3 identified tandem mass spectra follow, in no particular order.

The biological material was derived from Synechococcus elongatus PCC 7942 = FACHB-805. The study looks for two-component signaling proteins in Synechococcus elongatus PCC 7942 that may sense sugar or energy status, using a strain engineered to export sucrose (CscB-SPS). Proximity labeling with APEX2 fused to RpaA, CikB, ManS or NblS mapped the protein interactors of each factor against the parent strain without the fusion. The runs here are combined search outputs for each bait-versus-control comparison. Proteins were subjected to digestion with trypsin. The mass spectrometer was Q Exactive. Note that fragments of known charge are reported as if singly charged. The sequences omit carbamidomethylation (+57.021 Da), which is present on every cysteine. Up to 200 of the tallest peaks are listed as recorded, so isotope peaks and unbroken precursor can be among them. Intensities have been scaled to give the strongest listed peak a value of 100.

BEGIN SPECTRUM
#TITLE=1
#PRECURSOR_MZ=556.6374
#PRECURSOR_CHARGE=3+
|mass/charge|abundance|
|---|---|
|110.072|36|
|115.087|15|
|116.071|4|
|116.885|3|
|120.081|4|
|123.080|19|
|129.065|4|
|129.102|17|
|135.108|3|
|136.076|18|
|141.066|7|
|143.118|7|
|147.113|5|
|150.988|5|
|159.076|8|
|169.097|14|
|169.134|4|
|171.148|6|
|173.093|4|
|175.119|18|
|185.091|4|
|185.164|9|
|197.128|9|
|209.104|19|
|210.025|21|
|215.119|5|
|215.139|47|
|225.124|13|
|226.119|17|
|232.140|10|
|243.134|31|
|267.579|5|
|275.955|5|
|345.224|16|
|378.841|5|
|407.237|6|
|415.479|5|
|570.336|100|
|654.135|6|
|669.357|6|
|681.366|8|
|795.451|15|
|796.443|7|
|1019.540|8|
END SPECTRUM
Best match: ELVVHAHSPQPQIGR
Confidence: 99%
Next best: none
Mods: none
Peaks accounted for: 570.336 = y5 | 215.139 = a2 | 110.072 = imm(H) | 243.134 = b2 | 209.104 = HA internal | 175.119 = y1 | 226.119 = PQ internal | 345.224 = y3 | 795.451 = y7 | 225.124 = b2-H2O | 232.140 = y2 | 681.366 = y6-NH3 | 1019.540 = y9 | 407.237 = VVHA internal | 185.091 = SP internal

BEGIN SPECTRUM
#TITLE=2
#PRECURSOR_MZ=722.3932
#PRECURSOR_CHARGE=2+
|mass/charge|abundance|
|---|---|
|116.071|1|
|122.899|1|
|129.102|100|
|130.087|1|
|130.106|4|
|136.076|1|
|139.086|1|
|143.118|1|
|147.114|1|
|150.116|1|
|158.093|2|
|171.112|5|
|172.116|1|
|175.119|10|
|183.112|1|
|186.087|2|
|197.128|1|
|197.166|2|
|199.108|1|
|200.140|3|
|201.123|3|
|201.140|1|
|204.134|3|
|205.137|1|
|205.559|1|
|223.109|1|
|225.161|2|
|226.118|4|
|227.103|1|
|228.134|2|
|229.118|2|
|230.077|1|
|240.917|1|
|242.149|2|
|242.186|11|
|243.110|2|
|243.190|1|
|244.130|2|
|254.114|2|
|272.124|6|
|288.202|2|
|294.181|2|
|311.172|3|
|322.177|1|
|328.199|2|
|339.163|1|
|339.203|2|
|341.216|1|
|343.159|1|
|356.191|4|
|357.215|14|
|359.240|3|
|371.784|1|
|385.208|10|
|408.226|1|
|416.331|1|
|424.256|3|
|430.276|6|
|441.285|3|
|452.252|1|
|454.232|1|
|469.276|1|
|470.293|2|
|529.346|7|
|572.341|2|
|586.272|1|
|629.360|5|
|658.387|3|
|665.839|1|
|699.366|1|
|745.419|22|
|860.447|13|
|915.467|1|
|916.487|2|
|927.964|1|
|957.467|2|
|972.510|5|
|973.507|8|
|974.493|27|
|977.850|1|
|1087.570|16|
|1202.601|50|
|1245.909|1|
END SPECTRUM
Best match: IKDLNDSEVAALR
Confidence: 99%
Next best: none
Mods: none
Peaks accounted for: 1202.601 = y11 | 974.493 = y9 | 745.419 = y7 | 1087.570 = y10 | 357.215 = b3 | 860.447 = y8 | 242.186 = b2 | 175.119 = y1 | 529.346 = y5 | 430.276 = y4 | 171.112 = VA internal | 658.387 = y6 | 359.240 = y3 | 201.123 = DL-CO internal | 200.140 = LN-CO internal | 288.202 = y2 | 228.134 = LN internal | 225.161 = b2-NH3 | 339.203 = b3-H2O | 957.467 = y9-NH3 | 470.293 = b4 | 158.093 = y1-NH3 | 244.130 = KD internal | 242.149 = VAA internal | 229.118 = DL internal | 172.116 = VA internal M+1 | 230.077 = ND internal | 243.190 = b2 M+1 | 699.366 = b6 | 143.118 = VA-CO internal | 343.159 = DLN internal

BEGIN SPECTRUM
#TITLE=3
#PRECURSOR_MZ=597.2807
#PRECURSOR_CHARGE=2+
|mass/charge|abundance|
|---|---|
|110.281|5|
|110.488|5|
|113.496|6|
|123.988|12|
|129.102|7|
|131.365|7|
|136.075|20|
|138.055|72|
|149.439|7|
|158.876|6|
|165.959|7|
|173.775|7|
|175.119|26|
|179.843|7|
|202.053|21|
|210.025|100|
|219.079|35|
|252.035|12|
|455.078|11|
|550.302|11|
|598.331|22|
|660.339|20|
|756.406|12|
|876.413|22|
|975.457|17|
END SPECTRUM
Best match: AM[Oxidation]VTDIQEDR
Confidence: 90%
Next best: none
Mods: oxidation on M2
Peaks accounted for: 219.079 = b2 | 175.119 = y1 | 876.413 = y7 | 660.339 = y5 | 975.457 = y8